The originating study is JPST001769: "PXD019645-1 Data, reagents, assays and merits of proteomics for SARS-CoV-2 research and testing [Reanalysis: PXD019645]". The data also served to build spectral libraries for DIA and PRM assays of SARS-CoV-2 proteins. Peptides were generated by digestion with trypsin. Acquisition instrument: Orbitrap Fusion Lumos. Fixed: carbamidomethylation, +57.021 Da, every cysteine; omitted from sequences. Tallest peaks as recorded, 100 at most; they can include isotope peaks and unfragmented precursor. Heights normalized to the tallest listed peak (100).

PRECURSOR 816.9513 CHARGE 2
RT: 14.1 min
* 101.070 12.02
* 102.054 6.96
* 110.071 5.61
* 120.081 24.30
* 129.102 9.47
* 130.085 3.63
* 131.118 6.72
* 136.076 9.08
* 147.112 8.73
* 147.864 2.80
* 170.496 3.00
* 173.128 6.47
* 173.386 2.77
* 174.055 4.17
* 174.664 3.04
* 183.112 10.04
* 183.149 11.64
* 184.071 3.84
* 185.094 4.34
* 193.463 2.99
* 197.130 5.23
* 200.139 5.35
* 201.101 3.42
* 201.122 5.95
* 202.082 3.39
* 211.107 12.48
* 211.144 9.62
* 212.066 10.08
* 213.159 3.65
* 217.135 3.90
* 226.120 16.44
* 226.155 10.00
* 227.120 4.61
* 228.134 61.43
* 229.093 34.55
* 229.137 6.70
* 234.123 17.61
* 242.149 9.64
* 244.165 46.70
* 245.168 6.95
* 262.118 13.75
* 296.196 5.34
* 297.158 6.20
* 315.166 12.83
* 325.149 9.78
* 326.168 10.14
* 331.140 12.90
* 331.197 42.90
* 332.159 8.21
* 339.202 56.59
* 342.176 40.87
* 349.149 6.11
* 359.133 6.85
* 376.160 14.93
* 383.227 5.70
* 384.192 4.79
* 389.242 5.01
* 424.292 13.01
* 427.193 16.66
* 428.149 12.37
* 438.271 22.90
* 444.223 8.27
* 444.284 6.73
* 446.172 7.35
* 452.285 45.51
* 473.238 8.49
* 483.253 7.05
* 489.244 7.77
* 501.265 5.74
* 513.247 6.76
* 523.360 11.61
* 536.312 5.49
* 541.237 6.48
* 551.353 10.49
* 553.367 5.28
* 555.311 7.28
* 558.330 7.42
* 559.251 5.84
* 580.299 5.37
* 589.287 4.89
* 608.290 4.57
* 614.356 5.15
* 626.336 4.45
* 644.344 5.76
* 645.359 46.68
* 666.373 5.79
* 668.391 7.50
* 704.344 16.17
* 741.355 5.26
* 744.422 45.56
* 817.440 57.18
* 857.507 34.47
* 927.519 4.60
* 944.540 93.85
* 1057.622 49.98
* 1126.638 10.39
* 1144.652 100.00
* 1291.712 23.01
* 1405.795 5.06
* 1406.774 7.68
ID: INNFSLSIVSNLSPK
Confidence: firm
Modified residues: none
Chemical formula: C73H121N19O23
Monoisotopic mass: 1631.8883 Da
Share of listed intensity explained: 60%
Backbone bonds with an ion: 12 of 14
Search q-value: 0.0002
Neutral mass: 1631.888 Da
Ion assignments: 120.081 imm. F, 129.102 y1-H2O, 130.085 y1-NH3, 147.112 y1, 173.128 internal-SL-CO, 183.112 internal-SL-H2O, 184.071 internal-SN-H2O, 200.139 a2, 201.122 internal-SL, 202.082 internal-SN, 211.107 b2-NH3, 213.159 internal-IV, 226.155 y2-H2O, 228.134 b2, 229.093 internal-NN, 229.137 b2 M+1, 234.123 internal-NF-CO, 244.165 y2, 245.168 y2 M+1, 262.118 internal-NF, 297.158 internal-SNL-H2O, 315.166 internal-SNL, 325.149 b3-NH3, 331.140 internal-NFS-H2O, 331.197 y3, 342.176 b3, 349.149 internal-NFS, 376.160 internal-NNF, 444.284 y4, 489.244 b4, 559.251 b5-NH3, 645.359 y6, 744.422 y7, 857.507 y8, 927.519 y9-NH3, 944.540 y9, 1057.622 y10, 1126.638 y11-H2O, 1144.652 y11, 1291.712 y12